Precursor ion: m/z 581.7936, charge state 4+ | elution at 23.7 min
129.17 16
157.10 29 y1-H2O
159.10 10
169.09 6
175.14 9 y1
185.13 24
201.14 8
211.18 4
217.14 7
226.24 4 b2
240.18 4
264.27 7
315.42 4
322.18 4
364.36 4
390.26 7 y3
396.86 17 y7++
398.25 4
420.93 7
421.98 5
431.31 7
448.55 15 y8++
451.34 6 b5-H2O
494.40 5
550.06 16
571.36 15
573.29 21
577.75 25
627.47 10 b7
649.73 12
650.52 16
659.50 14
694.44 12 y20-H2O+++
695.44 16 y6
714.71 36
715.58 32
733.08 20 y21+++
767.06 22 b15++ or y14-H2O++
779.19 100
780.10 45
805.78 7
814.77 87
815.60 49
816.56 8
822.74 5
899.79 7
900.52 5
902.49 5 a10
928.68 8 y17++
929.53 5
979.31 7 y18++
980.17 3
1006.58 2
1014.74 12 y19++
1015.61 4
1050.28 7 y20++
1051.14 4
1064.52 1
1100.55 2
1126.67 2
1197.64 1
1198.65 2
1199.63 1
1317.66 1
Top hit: KPAATGTFGVRLDDCPPAHTNR
Confidence: confident, 99%
Modified residues: none; Calculated monoisotopic mass: 2323.1491 Da; Mass error: -1.7 ppm; Cleavages seen: 11 of 21; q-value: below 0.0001; Protein: Rho GTPase-activating protein 21 (Arhgap21, Q6DFV3); Location: 1132-1153; Taxon: Mus musculus; Neutral mass: 2323.145 Da; Stretches of unproven order: G6-T7, F8-D14, P17-H19, T20-N21

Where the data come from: Source species: Mus musculus. Conditions of this sample: strain: TX1072 female embryonic stem cell line or derived clone; material: embryonic stem cell nuclear extract; extract: anti-FLAG immunoprecipitation, on-bead digest. Enzymatic digestion was performed using trypsin. The peptide ions were fragmented by HCD; the mass spectrometer was Orbitrap Fusion. Fragment masses are of low resolution, good to about 0.5 m/z.